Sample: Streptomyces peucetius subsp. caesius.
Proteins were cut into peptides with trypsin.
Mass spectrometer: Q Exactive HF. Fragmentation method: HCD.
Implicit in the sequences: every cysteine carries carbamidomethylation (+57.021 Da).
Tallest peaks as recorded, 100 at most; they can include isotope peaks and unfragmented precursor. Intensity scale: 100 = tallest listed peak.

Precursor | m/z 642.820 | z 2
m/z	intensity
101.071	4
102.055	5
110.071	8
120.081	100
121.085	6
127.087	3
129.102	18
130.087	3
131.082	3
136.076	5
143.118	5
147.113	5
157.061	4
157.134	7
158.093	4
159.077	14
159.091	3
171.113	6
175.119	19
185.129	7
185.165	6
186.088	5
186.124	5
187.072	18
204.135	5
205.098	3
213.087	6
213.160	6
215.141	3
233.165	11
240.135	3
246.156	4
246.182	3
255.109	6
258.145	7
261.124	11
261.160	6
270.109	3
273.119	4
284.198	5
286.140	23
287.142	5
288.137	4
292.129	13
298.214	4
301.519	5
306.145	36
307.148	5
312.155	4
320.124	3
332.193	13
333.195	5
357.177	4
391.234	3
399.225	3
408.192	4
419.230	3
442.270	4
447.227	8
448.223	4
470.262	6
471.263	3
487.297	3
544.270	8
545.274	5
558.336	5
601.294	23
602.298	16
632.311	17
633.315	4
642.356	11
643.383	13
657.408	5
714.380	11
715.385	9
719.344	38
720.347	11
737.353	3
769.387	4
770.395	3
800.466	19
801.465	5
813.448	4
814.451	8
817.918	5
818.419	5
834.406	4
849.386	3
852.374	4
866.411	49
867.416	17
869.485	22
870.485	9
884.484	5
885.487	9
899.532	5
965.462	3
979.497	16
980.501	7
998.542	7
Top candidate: TGFLFSGQGSQR
Assignment confidence: almost certain, 99%
Runners-up: none
Modifications: none; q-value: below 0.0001
Assigned peaks: Imm-Q at 101.07; Imm-F at 120.08; Imm-F isotope at 121.09; a2 at 131.08; y1-NH3 at 158.09; b2 at 159.08; y1 at 175.12; internal GQ at 186.09; internal GF at 205.10; internal FL-CO at 233.17; internal SGQ-H2O at 255.11; internal FL at 261.16; internal SGQ at 273.12; b3-H2O at 288.14; internal FSG at 292.13; b3 at 306.15; b3 isotope at 307.15; a4 at 391.23; b4 at 419.23; y4 at 447.23; y6 at 632.31; y6 isotope at 633.32; y7 at 719.34; y7 isotope at 720.35; y8-NH3 at 849.39; y8 at 866.41; y8 isotope at 867.42; y9 at 979.50; y9 isotope at 980.50